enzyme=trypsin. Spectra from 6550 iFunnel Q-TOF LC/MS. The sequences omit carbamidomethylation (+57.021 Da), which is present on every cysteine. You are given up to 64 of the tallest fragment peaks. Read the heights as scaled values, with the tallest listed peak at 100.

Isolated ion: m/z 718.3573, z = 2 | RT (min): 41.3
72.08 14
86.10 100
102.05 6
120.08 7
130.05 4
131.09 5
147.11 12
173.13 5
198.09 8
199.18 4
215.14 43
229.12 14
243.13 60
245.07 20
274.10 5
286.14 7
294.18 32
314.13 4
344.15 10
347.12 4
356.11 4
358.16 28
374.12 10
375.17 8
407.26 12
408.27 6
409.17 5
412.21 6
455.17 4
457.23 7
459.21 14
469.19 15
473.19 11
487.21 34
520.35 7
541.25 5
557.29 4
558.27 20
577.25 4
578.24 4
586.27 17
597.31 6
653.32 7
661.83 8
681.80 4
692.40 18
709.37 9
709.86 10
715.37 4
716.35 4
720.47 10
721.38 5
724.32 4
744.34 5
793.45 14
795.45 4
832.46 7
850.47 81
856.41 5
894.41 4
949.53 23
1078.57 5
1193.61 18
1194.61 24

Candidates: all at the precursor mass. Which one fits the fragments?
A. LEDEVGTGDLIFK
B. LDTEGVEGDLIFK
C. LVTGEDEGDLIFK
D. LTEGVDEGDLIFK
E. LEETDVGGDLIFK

Option: A; peptide: LEDEVGTGDLIFK. Series b and y, matched ions: 17 for A, 9 for B, 7 for C, 8 for D and 10 for E.

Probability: 0.90
Ion assignments:
imm(L/I)	86.10
y8	850.47
b2	243.13
a2	215.14
b4	487.21
y2	294.18
b3	358.16
y11 iso1	1194.61
y9	949.53
int ED	245.07
a5	558.27
y11	1193.61
y6	692.40
b5	586.27
b4-18	469.19
int EV	229.12
imm(V)	72.08
y7	793.45
a4	459.21
y1	147.11
y3	407.26
int EDEV	473.19
int DEV	344.15
int EDE	374.12
p-17^2	709.86
p-18^2	709.37
y12^2	661.83
imm(F)	120.08
y4	520.35
int EVG	286.14
y8-18	832.46
y12-17^2	653.32
y11^2	597.31
imm(E)	102.05
y10	1078.57
b7	744.34
int EDE-18	356.11